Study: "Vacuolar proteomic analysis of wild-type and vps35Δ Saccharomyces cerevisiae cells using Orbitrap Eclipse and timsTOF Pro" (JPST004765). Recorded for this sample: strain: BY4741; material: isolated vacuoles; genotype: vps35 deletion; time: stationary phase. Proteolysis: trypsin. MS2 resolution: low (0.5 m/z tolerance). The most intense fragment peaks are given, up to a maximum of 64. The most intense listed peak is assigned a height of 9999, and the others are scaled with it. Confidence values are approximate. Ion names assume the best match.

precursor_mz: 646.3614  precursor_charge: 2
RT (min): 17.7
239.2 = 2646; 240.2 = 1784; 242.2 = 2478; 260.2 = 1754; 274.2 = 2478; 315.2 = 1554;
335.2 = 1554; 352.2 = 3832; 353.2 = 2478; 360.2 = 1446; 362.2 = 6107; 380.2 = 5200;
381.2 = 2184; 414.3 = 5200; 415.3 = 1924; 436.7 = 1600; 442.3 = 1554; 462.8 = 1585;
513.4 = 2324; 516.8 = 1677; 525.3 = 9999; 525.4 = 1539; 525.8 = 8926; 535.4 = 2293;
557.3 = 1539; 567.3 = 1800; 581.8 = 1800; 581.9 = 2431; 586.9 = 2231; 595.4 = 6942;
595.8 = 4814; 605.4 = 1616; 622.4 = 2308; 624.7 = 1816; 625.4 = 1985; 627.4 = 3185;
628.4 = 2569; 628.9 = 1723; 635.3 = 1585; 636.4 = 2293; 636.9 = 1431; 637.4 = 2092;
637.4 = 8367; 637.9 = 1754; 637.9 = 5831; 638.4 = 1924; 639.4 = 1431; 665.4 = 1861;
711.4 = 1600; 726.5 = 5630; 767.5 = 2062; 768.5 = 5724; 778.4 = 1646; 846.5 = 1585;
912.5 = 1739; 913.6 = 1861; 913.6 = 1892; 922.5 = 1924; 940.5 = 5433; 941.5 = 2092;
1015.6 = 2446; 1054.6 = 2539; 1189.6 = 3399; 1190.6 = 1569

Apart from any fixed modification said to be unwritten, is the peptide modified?
No reportable modification.

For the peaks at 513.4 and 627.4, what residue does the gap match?
The match is asparagine (N): gap 114.0, residue mass 114.0.

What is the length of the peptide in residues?
11 residues.

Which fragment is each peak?
260.2 = y2 +LK; 414.3 = y4 +GP; 513.4 = y5 +V; 627.4 = y6 +N; 726.5 = y7 +V; 912.5 = y8 +W; 525.3 = y9++ +H; 581.9 = y10++ +L; 380.2 = b3 +ELH; 665.4 = b5 +WV; 242.2 = y2-H2O; 362.2 = b3-H2O; 1015.6 = b9-NH3; 352.2 = a3; 637.4 = precursor-H2O++; 415.3 = y4 isotope

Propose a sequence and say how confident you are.
ELHWVNVGPLK (firm)

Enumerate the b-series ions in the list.
b3 and b5.

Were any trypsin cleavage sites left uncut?
No, none.

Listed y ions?
y2, y4, y5, y6, y7, y8, y9 and y10.